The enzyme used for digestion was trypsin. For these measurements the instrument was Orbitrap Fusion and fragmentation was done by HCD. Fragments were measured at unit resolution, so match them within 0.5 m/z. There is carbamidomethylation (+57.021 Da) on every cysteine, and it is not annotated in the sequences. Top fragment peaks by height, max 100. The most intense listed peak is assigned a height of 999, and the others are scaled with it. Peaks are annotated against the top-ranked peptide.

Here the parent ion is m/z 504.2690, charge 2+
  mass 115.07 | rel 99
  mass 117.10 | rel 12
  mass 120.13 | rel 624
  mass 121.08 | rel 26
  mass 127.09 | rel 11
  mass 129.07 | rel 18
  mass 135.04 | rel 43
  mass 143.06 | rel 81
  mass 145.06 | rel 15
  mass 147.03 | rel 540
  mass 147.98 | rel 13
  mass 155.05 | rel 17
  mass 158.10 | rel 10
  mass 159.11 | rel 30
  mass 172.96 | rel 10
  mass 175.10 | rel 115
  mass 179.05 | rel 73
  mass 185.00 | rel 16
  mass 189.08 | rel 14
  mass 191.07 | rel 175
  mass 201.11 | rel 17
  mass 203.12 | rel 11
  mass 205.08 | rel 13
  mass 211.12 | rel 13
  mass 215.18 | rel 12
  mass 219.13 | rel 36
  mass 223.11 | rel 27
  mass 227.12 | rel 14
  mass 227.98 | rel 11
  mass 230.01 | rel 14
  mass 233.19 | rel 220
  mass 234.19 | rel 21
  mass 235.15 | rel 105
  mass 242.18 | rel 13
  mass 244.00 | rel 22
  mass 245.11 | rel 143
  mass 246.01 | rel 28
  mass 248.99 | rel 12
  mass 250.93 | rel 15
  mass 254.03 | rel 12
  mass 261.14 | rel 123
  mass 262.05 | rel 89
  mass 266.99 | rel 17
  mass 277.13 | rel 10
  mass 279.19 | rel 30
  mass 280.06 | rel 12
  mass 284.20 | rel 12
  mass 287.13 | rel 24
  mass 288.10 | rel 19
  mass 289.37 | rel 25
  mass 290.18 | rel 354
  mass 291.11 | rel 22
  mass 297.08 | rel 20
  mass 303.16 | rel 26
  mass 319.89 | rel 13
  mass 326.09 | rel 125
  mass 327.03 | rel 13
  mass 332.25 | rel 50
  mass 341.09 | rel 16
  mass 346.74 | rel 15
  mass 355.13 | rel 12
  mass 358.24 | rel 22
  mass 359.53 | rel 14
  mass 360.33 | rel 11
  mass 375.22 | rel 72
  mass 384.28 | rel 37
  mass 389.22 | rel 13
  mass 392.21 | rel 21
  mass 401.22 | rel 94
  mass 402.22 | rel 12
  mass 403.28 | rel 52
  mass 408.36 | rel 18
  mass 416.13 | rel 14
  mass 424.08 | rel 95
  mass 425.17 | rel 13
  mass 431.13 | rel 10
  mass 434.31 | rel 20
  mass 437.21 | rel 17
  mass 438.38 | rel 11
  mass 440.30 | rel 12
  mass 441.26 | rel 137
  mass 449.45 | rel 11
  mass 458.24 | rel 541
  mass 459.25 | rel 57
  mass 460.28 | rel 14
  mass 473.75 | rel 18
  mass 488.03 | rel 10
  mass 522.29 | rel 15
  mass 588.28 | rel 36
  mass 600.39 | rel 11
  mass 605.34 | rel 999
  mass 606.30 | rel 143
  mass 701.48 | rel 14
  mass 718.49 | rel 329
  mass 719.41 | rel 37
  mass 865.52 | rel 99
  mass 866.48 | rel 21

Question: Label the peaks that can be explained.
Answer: y1 at 175.10, y3 at 401.22, y4 at 458.24, y5 at 605.34, y5++ at 303.16, y6 at 718.49, y7 at 865.52, b2 at 143.06, b3 at 290.18, b4 at 403.28, y2-NH3 at 287.13, y3-NH3 at 384.28, y4-NH3 at 441.26, y5-NH3 at 588.28, a2 at 115.07, immonium F at 120.13, y3 M+1 at 402.22, y4 M+1 at 459.25, y5 M+1 at 606.30, y6 M+1 at 719.41, y7 M+1 at 866.48

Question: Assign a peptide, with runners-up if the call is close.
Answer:
1) AAFLFGPER (99%)